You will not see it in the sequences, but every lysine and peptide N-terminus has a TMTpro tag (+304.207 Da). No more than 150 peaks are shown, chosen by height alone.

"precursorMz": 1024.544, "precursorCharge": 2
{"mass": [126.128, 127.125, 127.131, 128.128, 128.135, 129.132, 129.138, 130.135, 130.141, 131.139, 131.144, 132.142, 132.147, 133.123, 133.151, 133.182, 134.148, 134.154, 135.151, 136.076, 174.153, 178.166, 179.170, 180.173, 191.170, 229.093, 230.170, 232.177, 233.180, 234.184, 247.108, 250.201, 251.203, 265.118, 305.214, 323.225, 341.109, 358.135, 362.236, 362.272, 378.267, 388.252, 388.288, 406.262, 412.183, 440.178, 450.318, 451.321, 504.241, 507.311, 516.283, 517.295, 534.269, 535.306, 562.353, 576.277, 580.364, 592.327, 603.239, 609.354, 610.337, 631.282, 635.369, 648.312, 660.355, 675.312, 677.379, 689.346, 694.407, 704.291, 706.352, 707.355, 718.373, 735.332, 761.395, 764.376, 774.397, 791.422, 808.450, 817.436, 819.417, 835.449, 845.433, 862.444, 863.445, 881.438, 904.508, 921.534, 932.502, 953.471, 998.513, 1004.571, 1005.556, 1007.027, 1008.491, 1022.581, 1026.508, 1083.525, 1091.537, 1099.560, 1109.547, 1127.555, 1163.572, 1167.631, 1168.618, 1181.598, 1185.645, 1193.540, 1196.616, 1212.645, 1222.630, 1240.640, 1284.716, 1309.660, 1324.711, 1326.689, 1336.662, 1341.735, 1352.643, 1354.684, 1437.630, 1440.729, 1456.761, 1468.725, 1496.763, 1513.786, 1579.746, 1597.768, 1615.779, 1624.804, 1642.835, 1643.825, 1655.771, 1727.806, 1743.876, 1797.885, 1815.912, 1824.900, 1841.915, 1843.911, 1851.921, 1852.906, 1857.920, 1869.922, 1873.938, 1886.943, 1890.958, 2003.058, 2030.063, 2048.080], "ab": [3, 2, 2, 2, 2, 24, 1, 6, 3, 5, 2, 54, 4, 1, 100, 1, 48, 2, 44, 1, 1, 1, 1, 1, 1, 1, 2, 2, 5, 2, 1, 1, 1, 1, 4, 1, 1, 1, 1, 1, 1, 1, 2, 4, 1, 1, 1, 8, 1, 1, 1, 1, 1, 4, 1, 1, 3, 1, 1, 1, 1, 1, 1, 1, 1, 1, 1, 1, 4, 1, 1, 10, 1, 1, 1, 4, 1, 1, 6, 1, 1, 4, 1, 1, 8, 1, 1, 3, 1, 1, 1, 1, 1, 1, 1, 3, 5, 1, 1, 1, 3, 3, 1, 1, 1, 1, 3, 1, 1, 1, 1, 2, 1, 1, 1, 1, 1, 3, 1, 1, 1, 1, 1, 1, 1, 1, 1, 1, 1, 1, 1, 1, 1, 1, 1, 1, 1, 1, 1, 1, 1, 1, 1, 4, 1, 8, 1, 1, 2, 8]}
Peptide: TEGDGVYTLNNEK
How sure: 0.99
Other contenders: none
PTMs: only the fixed ones
Chemical formula: C76[13C]14H144N18[15N]4O31
Monoisotopic mass: 2047.0719 Da
Share of listed intensity explained: 89%
Bond coverage: 12 of 12
Source protein: Haptoglobin (HP, P00738)
Protein positions: 119-131
Precursor neutral mass: 2047.073 Da
Order taken from the database: none
Annotation:
- reporter, 126.13
- reporter, 127.13
- reporter, 127.13
- reporter, 128.13
- reporter, 128.14
- reporter, 129.13
- reporter, 129.14
- reporter, 130.14
- reporter, 130.14
- reporter, 131.14
- reporter, 131.14
- reporter, 132.14
- reporter, 132.15
- reporter, 133.15
- reporter, 134.15
- reporter, 134.15
- reporter, 135.15
- immonium Y, 136.08
- NN internal, 229.09
- YT-H2O internal, 247.11
- YT internal, 265.12
- intact tag, 305.21
- NNE internal, 358.14
- a1, 378.27
- b1, 406.26
- y1, 451.32
- a2, 507.31
- b2-H2O, 517.30
- b2, 535.31
- y2-H2O, 562.35
- y2, 580.36
- b3, 592.33
- y3-NH3, 677.38
- b4-H2O, 689.35
- y3, 694.41
- b4, 707.36
- b5, 764.38
- y4-NH3, 791.42
- y4, 808.45
- a6, 835.45
- b6-H2O, 845.43
- b6, 863.45
- y5-NH3, 904.51
- y5, 921.53
- a7, 998.51
- y6-H2O, 1004.57
- y6-NH3, 1005.56
- b7-H2O, 1008.49
- y6, 1022.58
- b7, 1026.51
- a8, 1099.56
- b8-H2O, 1109.55
- b8, 1127.56
- y7-H2O, 1167.63
- y7-NH3, 1168.62
- y7, 1185.65
- a9, 1212.65
- b9-H2O, 1222.63
- b9, 1240.64
- y8, 1284.72
- y9-NH3, 1324.71
- a10, 1326.69
- b10-H2O, 1336.66
- y9, 1341.74
- b10, 1354.68
- a11, 1440.73
- y10, 1456.76
- b11, 1468.73
- y11-NH3, 1496.76
- y11, 1513.79
- b12-H2O, 1579.75
- b12, 1597.77
- y12-H2O, 1624.80
- y12, 1642.84
- y12 iso1, 1643.83
- parent, 2048.08

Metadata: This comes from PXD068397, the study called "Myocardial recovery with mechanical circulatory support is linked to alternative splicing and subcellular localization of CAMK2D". The sample is from Homo sapiens. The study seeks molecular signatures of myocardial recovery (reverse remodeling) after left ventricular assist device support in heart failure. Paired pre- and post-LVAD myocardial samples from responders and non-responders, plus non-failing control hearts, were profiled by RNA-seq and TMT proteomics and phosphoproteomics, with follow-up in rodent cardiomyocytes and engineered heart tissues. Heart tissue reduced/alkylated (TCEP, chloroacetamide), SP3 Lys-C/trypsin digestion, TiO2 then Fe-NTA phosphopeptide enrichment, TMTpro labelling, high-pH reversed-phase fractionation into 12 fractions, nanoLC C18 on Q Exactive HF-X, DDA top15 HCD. The sample was digested using trypsin. The measurements were made on Q Exactive HF-X. Note that fragments of known charge are reported as if singly charged.